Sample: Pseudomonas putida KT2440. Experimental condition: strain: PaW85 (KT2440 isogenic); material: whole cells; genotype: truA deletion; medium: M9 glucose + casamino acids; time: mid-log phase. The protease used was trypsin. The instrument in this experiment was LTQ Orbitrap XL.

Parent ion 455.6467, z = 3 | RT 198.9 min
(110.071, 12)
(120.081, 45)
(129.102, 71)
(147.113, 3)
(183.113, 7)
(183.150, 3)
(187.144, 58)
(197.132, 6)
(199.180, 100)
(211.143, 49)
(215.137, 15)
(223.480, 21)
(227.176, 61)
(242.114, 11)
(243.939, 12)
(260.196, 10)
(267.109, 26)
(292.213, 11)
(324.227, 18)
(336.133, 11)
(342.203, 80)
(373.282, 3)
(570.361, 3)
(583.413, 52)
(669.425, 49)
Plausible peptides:
#1 AGVKLTVLPLLLK (almost certain, 99%)
PTMs: none
Formula: C66H121N15O15
Monoisotopic mass: 1363.9167 Da
Matched intensity: 38%
Bonds covered: 6 of 12
Organism: Pseudomonas putida
Neutral mass: 1363.918 Da
Order taken from the database: A1-T6, P9-L10
Peak assignments: 129.102 y(1)-H2O, 147.113 y(1), 187.144 y(3) 2+, 260.196 y(2), 292.213 y(5) 2+, 324.227 internal-LPL, 373.282 y(3), 570.361 b(6), 583.413 y(5), 669.425 b(7)